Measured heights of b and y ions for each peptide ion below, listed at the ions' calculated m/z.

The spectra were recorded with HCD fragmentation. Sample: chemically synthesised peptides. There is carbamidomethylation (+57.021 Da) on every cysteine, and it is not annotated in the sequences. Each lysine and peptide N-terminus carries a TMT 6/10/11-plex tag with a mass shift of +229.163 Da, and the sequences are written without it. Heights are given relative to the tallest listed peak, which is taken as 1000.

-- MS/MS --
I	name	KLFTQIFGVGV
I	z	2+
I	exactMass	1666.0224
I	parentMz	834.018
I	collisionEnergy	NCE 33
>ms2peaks
#1 175.108(40) y2
#2 274.176(20) y3
#3 478.266(30) y5
#4 538.847(400) b5 2+
#5 587.428(30) b1
#6 595.389(510) b6 2+
#7 668.923(370) b7 2+
#8 697.434(1000) b8 2+
#9 700.512(10) b2
#10 746.968(320) b9 2+
#11 775.479(140) b10 2+
#12 847.581(30) b3
#13 948.628(20) b4
#14 1076.687(80) b5
#15 1189.771(70) b6
#16 1336.839(30) b7
#17 1393.861(30) b8

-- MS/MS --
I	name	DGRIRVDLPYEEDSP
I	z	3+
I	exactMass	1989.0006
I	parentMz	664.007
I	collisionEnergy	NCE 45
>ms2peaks
#1 116.071(1000) y1
#2 203.103(260) y2
#3 279.664(40) b3 2+
#4 345.197(280) b1
#5 414.256(40) b5 2+
#6 463.790(110) b6 2+
#7 521.304(640) b7 2+
#8 558.320(20) b3
#9 577.846(60) b8 2+
#10 626.372(60) b9 2+
#11 707.904(50) b10 2+
#12 772.425(50) b11 2+
#13 836.946(20) b12 2+

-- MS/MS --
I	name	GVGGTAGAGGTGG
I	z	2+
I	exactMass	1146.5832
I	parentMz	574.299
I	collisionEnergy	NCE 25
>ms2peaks
#1 133.061(90) y2
#2 234.108(340) y3
#3 291.130(90) y4
#4 348.151(160) y5
#5 386.260(70) b2
#6 419.188(60) y6
#7 443.282(30) b3
#8 476.210(120) y7
#9 500.303(60) b4
#10 547.247(50) y8
#11 601.351(200) b5
#12 672.388(490) b6
#13 729.409(450) b7
#14 800.446(1000) b8
#15 857.468(470) b9
#16 914.489(490) b10
#17 1015.537(40) b11

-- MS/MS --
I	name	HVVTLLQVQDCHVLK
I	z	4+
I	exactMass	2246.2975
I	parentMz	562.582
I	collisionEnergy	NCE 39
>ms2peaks
#1 184.118(40) b1 2+
#2 233.652(80) b2 2+
#3 283.187(130) b3 2+
#4 333.710(330) b4 2+
#5 363.247(120) y4 2+
#6 367.229(830) b1
#7 376.276(590) y1
#8 390.252(90) b5 2+
#9 443.263(170) y5 2+
#10 466.298(750) b2
#11 489.360(1000) y2
#12 500.776(100) y6 2+
#13 564.805(130) y7 2+
#14 565.366(320) b3
#15 588.428(480) y3
#16 614.339(320) y8 2+
#17 666.414(440) b4
#18 678.369(60) y9 2+
#19 725.487(180) y4
#20 734.911(100) y10 2+
#21 779.498(190) b5
#22 885.518(120) y5
#23 892.582(70) b6
#24 1000.545(110) y6
#25 1128.603(60) y7
#26 1227.672(20) y8